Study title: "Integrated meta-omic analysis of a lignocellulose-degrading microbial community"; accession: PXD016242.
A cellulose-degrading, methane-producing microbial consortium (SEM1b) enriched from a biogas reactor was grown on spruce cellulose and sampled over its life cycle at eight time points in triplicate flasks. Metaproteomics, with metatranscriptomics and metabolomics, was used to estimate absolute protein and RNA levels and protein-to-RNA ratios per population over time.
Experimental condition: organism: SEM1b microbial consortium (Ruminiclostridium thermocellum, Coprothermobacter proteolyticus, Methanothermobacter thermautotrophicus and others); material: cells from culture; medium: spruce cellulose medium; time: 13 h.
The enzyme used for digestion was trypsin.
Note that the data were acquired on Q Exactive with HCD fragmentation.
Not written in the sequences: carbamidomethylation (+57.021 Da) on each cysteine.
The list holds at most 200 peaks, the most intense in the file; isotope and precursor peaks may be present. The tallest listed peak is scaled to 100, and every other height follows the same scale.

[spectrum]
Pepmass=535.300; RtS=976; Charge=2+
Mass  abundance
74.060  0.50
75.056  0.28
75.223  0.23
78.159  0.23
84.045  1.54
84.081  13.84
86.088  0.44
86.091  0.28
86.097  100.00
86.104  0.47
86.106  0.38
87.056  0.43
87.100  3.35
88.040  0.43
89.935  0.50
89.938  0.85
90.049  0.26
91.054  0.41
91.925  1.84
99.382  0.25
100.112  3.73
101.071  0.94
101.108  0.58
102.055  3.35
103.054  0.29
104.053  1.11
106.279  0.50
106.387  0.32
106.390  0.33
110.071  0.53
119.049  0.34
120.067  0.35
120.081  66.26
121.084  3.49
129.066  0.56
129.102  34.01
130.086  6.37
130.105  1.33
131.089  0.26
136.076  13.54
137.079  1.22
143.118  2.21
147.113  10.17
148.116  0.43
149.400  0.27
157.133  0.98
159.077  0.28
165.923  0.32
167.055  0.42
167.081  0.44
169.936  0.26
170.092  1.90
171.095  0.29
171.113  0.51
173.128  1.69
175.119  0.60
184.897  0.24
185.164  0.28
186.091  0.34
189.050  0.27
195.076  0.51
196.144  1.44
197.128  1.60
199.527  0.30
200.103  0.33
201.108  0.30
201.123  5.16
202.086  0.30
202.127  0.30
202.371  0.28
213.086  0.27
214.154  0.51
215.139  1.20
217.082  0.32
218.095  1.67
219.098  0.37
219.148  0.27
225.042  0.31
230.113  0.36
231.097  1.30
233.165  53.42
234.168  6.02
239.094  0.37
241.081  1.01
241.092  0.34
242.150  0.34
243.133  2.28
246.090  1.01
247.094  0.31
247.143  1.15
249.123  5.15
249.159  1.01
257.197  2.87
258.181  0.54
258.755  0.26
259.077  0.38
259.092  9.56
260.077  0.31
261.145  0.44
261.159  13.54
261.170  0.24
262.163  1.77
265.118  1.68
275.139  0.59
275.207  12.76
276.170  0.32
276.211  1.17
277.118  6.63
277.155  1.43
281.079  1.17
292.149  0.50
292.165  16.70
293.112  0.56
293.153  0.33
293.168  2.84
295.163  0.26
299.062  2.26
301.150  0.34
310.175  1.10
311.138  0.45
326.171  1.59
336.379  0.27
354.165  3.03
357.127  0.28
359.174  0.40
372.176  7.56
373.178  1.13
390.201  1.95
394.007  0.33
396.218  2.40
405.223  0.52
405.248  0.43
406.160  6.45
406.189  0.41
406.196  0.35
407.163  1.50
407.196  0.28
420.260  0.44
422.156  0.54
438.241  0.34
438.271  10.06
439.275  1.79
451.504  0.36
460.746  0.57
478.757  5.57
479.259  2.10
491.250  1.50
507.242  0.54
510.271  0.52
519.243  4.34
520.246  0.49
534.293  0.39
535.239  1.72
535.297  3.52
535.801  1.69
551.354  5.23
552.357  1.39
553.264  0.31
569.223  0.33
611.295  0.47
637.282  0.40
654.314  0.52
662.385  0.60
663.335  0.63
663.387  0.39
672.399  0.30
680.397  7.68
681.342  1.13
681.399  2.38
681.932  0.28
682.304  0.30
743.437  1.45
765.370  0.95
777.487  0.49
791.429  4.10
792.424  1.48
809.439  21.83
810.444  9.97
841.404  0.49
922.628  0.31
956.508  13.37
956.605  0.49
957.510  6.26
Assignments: 147.113 y1 +K | 275.207 y2 +K | 438.271 y3 +Y | 551.354 y4 +I | 680.397 y5 +E | 809.439 y6 +E | 405.223 y6 2+ | 956.508 y7 +F | 478.757 y7 2+ | 261.159 b2 +LF | 390.201 b3 +E | 519.243 b4 +E | 129.102 y1-H2O | 130.086 y1-NH3 | 257.197 y2-H2O | 258.181 y2-NH3 | 420.260 y3-H2O | 662.385 y5-H2O | 791.429 y6-H2O | 396.218 y6-H2O 2+ | 233.165 a2 | 491.250 a4 | 535.297 p 2+ | 215.139 int. EI-CO | 231.097 int. EE-CO | 241.081 int. EE-H2O | 243.133 int. EI | 249.123 int. FE-CO | 249.159 int. IY-CO | 259.092 int. EE | 277.118 int. FE | 277.155 int. IY | 292.165 int. YK | 354.165 int. EEI-H2O | 372.176 int. EEI | 405.248 int. IYK | 406.160 int. FEE | 406.196 int. EIY | 534.293 int. EIYK | 535.239 int. EEIY | 84.045 imm. E-H2O | 84.081 imm. K-NH3 | 86.097 imm. L/I | 101.108 imm. K | 102.055 imm. E | 120.081 imm. F | 136.076 imm. Y | 121.084 imm. F M+1 | 130.105 y1-H2O M+1 | 131.089 y1-NH3 M+1 | 137.079 imm. Y M+1 | 148.116 y1 M+1 | 234.168 a2 M+1 | 262.163 b2 M+1 | 276.211 y2 M+1 | 293.168 int. YK M+1 | 373.178 int. EEI M+1 | 407.163 int. FEE M+1 | 439.275 y3 M+1 | 479.259 y7 2+ M+1 | 520.246 b4 M+1 | 535.801 p 2+ M+1 | 552.357 y4 M+1 | 663.387 y5-H2O M+1 | 681.399 y5 M+1 | 810.444 y6 M+1 | 957.510 y7 M+1
What it could be:
1. LFEEIYKK (99%)
Formula: C52H80N10O14
Intensity explained: 87%
Bonds covered: 7 of 7
Source protein: Cys/Met metabolism pyridoxal-phosphate-dependent protein (Cthe_2799, A3DJ69)
Position in protein: 113-120
Stretches of unproven order: none